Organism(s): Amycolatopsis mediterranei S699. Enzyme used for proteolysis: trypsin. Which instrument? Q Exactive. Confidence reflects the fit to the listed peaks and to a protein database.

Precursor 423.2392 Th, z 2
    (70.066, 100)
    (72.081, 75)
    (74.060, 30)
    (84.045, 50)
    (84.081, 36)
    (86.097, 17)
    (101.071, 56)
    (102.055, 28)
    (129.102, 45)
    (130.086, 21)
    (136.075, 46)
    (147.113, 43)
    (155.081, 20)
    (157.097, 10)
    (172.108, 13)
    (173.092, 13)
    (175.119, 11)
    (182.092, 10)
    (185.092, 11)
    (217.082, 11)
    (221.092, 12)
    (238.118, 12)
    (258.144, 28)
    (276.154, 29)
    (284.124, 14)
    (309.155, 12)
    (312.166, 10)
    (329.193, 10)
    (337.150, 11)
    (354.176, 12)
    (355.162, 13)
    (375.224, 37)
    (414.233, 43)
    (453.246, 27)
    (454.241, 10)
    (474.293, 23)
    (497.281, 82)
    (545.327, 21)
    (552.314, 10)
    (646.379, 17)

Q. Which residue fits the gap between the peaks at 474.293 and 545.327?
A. The gap equals 71.034 and corresponds to alanine (A), which has a residue mass of 71.037.

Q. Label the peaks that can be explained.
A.
147.113 → y(1) +K
276.154 → y(2) +E
375.224 → y(3) +V
474.293 → y(4) +V
545.327 → y(5) +A
646.379 → y(6) +T
129.102 → y(1)-18
130.086 → y(1)-17
258.144 → y(2)-18
182.092 → b(2)-18
284.124 → b(3)-17
354.176 → b(4)-18
355.162 → b(4)-17
453.246 → b(5)-18
552.314 → b(6)-18
101.071 → a(1)
172.108 → a(2)
414.233 → parent-18^2
155.081 → int AT-18
173.092 → int AT
72.081 → imm. V
74.060 → imm. T
84.045 → imm. E-18
84.081 → imm. K-17
102.055 → imm. E

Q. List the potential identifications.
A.
1. QATAVVEK (confidence 99%)

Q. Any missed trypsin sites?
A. There are none.

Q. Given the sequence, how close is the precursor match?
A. Against the calculated m/z of 423.2400, the error is -1.9 ppm.

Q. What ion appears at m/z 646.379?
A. Ion: y(6). m/z: 646.379. Corresponds to the last 6 residues (TAVVEK), charge 1+.

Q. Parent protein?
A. HAD family hydrolase (RAM_47595, A0A9R0UG05), residues 194 to 201.